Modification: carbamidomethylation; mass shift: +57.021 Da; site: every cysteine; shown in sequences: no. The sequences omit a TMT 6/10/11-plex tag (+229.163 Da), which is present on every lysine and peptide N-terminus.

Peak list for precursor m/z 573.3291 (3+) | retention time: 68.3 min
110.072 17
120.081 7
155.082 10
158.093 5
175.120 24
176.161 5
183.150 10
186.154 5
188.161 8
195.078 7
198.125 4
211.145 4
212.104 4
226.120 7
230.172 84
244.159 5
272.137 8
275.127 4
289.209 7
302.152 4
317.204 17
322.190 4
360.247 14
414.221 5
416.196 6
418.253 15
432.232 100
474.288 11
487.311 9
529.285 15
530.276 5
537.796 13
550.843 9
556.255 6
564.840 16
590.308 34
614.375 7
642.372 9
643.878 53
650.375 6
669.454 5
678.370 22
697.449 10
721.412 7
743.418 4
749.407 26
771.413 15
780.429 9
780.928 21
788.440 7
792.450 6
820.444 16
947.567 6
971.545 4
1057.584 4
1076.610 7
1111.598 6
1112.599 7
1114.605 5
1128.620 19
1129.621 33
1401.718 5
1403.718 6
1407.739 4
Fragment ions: Imm-F (120.081), int. PG (155.082), y1-17 (158.093), y1 (175.120), int. PI-28 (183.150), int. PI (211.145), whole tag (230.172), y2-17 (272.137), a1 (289.209), int. PGF (302.152), b1 (317.204), b2-18 (414.221), int. PGFN (416.196), b2 (432.232), y6^2 (474.288), int. EK (487.311), b3 (529.285), b6^2 (564.840), y5 (590.308), a4 (614.375), b4 (642.372), y9^2 (643.878), int. PIEK (697.449), a5 (743.418), b5 (771.413), y6 (947.567), y7 (1076.610)
Proposed peptide: SDPIEKPGFNR
How sure: high, 99%
Chemical formula: C71[13C]8H126N18[15N]2O22
Calculated monoisotopic mass: 1716.9565 Da
Bonds covered: 7 of 10
Species: Desulfitobacterium hafniense
Observed mass: 1716.965 Da
Order not shown by the fragments: P7-N10

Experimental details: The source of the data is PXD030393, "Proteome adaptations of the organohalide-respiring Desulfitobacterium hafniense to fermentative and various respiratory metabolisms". Sample species: Desulfitobacterium hafniense DCB-2. Sample details: strain: DCB-2; material: cells; extract: OFF-Gel peptide fraction; fraction: 07. Protease used: trypsin. The instrument was Orbitrap Fusion Lumos, and the fragmentation method was HCD.